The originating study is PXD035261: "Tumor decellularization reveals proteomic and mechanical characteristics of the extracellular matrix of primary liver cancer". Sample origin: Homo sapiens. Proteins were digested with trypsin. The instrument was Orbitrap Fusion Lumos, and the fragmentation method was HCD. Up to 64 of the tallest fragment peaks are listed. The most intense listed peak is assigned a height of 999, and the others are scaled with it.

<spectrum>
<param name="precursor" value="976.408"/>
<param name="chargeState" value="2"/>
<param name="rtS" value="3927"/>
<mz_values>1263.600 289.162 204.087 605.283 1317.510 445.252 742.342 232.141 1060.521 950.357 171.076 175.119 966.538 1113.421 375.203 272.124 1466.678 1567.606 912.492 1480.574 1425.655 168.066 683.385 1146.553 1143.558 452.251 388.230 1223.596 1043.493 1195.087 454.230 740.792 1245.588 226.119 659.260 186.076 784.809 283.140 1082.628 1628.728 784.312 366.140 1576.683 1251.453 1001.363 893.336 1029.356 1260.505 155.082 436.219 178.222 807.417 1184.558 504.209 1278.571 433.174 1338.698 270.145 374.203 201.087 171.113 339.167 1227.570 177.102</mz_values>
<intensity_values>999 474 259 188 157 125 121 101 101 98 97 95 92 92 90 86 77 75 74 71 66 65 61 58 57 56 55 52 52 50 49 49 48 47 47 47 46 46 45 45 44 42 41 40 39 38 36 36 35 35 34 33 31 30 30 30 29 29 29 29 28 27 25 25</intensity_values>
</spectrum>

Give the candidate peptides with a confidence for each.
EAALSYGFYGC[Trioxidation]HC[Carbamidomethyl]GVGGR
Chance of being right: 90%
Competing matches: n/a

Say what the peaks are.
175.119,y_1
201.087,b_2
232.141,y_2
272.124,b_3
289.162,y_3
388.230,y_4
445.252,y_5
454.230,b_5-H2O
605.283,y_6
659.260,y_12++
740.792,y_13++
742.342,y_7
784.312,y_14++
784.809,y_14++ 13C
893.336,y_8
950.357,y_9
1113.421,y_10
1317.510,y_12
1480.574,y_13
1567.606,y_14

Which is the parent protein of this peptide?
Phospholipase A2, membrane associated (PLA2G2A, P14555), residues 36 to 53.

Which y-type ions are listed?
y1, y2, y3, y4, y5, y6, y7, y8, y9, y10, y12, y13 and y14.

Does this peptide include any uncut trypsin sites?
Zero missed sites.

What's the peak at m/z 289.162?
The peak at m/z 289.162 is the ion y_3, which here means the last 3 residues (GGR), charge 1+.